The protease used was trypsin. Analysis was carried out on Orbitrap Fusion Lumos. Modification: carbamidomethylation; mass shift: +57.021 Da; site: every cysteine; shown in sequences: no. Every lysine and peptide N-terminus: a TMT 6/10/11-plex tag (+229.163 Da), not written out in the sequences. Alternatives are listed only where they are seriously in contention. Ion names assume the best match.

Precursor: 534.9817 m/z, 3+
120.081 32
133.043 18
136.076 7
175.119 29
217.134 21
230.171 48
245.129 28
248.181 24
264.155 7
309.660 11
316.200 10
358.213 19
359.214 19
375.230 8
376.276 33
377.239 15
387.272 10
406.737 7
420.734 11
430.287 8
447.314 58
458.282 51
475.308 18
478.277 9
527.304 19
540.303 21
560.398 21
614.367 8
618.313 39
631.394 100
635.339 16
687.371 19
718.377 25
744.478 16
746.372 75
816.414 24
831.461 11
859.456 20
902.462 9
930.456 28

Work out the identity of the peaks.
y1 +R at 175.12, y3 +LV at 387.27, y5 +PF at 631.39, y5++ at 316.20, y6 +L at 744.48, b1 +E at 359.21, b2 +V at 458.28, b3 +C at 618.31, b4 +Q at 746.37, b5 +L at 859.46, y5-NH3 at 614.37, a2 at 430.29, a4 at 718.38, a5 at 831.46, int. PF-CO at 217.13, int. PF at 245.13, int. LPF at 358.21, Imm-F at 120.08, Imm-C(cam) at 133.04, whole tag at 230.17

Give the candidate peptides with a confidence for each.
EVCQLLPFLVR [very strong, 99%]

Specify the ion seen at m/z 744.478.
The signal at m/z 744.478 corresponds to y6, namely the last 6 residues (LPFLVR), charge 1+.